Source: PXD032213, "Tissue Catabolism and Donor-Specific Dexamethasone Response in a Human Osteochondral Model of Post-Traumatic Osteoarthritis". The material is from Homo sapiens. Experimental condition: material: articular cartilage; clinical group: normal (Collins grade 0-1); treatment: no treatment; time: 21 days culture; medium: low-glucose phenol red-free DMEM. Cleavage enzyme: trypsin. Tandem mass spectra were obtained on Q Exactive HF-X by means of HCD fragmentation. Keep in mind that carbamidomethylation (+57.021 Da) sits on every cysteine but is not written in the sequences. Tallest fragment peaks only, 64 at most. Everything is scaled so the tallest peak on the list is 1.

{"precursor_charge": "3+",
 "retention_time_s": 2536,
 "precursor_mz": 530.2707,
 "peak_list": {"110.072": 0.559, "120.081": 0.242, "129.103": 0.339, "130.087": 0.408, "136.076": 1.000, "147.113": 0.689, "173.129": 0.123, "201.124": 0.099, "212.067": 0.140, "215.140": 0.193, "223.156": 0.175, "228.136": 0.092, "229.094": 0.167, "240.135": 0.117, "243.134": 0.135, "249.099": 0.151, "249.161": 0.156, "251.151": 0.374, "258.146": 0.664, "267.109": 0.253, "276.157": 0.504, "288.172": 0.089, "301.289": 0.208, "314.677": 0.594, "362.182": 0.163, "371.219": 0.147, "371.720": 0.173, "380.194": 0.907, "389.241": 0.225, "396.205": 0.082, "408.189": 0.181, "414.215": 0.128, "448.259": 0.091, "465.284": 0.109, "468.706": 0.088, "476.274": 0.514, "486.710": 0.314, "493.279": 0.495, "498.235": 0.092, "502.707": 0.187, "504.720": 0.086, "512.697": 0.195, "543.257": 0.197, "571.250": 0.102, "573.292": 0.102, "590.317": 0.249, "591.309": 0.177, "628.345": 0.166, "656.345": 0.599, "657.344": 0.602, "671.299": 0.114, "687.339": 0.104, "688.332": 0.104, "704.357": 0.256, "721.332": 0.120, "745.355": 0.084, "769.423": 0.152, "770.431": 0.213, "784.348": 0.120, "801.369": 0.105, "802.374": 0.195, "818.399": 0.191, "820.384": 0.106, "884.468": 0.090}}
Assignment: LEHLYLN[Deamidated]NNSIEK selected as M+1
Match probability: 0.45
Alternative assignments: LEHLYLN[Deamidated]N[Deamidated]NSIEK, probability 0.30; LEHLYLN[Deamidated]NN[Deamidated]SIEK, probability 0.05
From protein: Prolargin (PRELP, P51888) | Position in protein: 313-325 | Organism: Homo sapiens
Marked peaks (best match): immonium Y 136.08; b3 380.19; y1 147.11; y2-H2O 258.15; b5 iso1 657.34; b5 656.35; immonium H 110.07; y4 476.27; y2 276.16; b4 493.28; y1-NH3 130.09; HL internal 251.15; y1-H2O 129.10; y6 704.36; EH internal 267.11; y5 590.32; y3 389.24; b6 iso1 770.43; EHLY internal 543.26; y7-H2O iso1 802.37; a2 215.14; HL-CO internal 223.16; NN internal 229.09; a5 628.35; b3-H2O 362.18; b6 769.42; EH-H2O internal 249.10; b2 243.13; HLY internal 414.22; SI-CO internal 173.13; a4 465.28; y7-H2O 801.37; y6-NH3 687.34; y5-NH3 573.29; SI internal 201.12